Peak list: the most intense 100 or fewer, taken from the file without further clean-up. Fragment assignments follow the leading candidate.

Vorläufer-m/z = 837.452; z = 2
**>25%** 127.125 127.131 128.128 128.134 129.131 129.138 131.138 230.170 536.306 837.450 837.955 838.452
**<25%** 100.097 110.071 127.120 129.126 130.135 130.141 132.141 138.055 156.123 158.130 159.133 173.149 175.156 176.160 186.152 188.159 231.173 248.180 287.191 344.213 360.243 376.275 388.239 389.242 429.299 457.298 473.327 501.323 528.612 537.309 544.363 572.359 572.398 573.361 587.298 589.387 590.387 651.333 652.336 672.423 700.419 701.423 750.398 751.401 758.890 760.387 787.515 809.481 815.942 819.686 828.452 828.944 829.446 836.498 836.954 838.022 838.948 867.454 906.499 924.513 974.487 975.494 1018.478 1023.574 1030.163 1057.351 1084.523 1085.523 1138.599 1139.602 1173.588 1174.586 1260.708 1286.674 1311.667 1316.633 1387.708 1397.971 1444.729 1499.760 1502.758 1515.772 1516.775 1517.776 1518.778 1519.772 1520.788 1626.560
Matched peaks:
- 376.28: y1 +K(tmt)
- 536.31: y2 +C(cam)
- 651.33: y3 +D
- 750.40: y4 +V
- 974.49: y6 +HS
- 1173.59: y8 +AQ
- 587.30: y8++
- 1286.67: y9 +I
- 1387.71: y10 +T
- 287.19: b1 +(tmt)-G
- 388.24: b2 +T
- 501.32: b3 +I
- 572.36: b4 +A
- 700.42: b5 +Q
- 924.51: b7 +HS
- 1023.57: b8 +V
- 1138.60: b9 +D
- 1085.52: y7-NH3
- 906.50: b7-H2O
- 360.24: a2
- 473.33: a3
- 544.36: a4
- 672.42: a5
- 828.45: parent-H2O++
- 828.94: parent-NH3++
- 837.45: parent++
- 110.07: imm H
- 230.17: intact tag
- 127.12: tag reporter
- 127.13: tag reporter
- 127.13: tag reporter
- 128.13: tag reporter
- 128.13: tag reporter
- 129.13: tag reporter
- 129.13: tag reporter
- 129.14: tag reporter
- 130.14: tag reporter
- 130.14: tag reporter
- 131.14: tag reporter
- 132.14: tag reporter isotope
- 231.17: intact tag isotope
- 389.24: b2 isotope
- 537.31: y2 isotope
- 573.36: b4 isotope
- 652.34: y3 isotope
- 701.42: b5 isotope
- 751.40: y4 isotope
- 829.45: parent-NH3++ isotope
- 837.96: parent++ isotope
- 838.45: parent++ 2nd isotope
- 838.95: parent++ 3rd isotope
- 975.49: y6 isotope
- 1139.60: b9 isotope
- 1174.59: y8 isotope
Interpretation: (tmt)-GTIAQHSVDC(cam)K(tmt) - 0.99
Modifications: a TMT 6/10/11-plex tag on the N-terminus, carbamidomethylation on C10 and a TMT 6/10/11-plex tag on K11
Chemical formula: C65[13C]8H122N18[15N]2O22S
Intensity explained: 87%
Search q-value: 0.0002
Species: Oreochromis niloticus
Measured neutral mass: 1672.889 Da
Order not fixed by the main ion series: H6-S7

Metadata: Sample: Oreochromis niloticus niloticus. Experimental condition: fraction: 10. Digestion protease: trypsin. Spectra were acquired by HCD fragmentation; the instrument was Q Exactive.